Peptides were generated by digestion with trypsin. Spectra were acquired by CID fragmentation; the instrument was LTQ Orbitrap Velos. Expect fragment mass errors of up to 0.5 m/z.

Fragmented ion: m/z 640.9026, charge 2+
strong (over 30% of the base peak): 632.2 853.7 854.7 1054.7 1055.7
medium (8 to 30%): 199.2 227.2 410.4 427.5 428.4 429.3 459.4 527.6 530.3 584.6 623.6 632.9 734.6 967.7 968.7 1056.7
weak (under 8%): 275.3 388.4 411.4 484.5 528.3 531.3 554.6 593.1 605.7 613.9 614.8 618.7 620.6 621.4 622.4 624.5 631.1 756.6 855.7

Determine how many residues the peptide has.
13 amino acid residues.

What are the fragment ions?
275.3: y3 +GAK, 388.4: y4 +I, 459.4: y5 +A, 530.3: y6 +A, 756.6: y8 +IL, 853.7: y9 +P, 427.5: y9++, 967.7: y10 +N, 484.5: y10++, 1054.7: y11 +S, 584.6: y12++ +L, 227.2: b2 +LL, 428.4: b4 +SN, 410.4: b4-H2O, 621.4: b6-NH3, 734.6: b7-NH3, 199.2: a2, 632.2: p-H2O++, 531.3: y6 iso1, 854.7: y9 iso1, 968.7: y10 iso1

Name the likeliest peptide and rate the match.
LLSNPILAAIGAK
Probability: 0.99
Could also be: none found

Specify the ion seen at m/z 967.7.
The peak at m/z 967.7 belongs to y10, i.e. the last 10 residues (NPILAAIGAK), charge 1+.

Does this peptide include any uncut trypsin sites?
No missed cleavages.

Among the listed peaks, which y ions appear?
y3, y4, y5, y6, y8, y9, y10, y11 and y12.